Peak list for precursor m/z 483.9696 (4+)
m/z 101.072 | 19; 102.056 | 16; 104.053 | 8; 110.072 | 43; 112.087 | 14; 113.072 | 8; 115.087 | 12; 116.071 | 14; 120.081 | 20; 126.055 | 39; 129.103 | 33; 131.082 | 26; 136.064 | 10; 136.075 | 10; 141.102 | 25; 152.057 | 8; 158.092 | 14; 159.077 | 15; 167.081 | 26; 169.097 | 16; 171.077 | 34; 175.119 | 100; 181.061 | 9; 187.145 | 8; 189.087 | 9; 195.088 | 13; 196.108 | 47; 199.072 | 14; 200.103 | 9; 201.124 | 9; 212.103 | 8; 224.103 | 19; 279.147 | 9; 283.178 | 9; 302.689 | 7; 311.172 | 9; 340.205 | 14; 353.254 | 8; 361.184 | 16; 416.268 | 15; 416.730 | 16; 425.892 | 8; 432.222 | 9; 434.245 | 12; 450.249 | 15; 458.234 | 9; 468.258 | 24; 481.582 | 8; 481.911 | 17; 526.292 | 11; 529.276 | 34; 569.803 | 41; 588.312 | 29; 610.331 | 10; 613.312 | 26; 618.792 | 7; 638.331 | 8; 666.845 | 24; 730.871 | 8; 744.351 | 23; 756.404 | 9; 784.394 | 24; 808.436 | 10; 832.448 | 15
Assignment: ESSAQGHSSRPIS[+79.9663]PAADR
Certainty: strong
Monoisotopic mass: 1931.8487 Da | Error: +0.3 ppm | Backbone bonds with an ion: 5 of 17 | Neutral mass: 1931.849 Da
Peaks accounted for: y1 175.119 | y3 361.184 | y4 432.222 | y5 529.276 | y11++ 618.792 | y1-NH3 158.092 | y8-H3PO4 808.436 | y10-H3PO4++ 526.292 | y11-H3PO4++ 569.803 | y12-H3PO4++ 638.331 | y13-H3PO4++ 666.845 | y14-H3PO4++ 730.871 | b2-H2O 199.072 | a1 102.056 | a2 189.087 | Q immonium 101.072 | H immonium 110.072 | R-NH3 immonium 112.087

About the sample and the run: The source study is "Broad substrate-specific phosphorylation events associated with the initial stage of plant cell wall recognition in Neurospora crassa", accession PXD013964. Biological source: Neurospora crassa. The sample: strain: FGSC 2489; genotype: wild type; medium: Vogel's salts, pre-grown on 2% sucrose; treatment: D-galacturonic acid + L-rhamnose; dose: 1 mM each; time: 2 minute; extract: IMAC phosphopeptide enrichment. Source instrument: Q Exactive.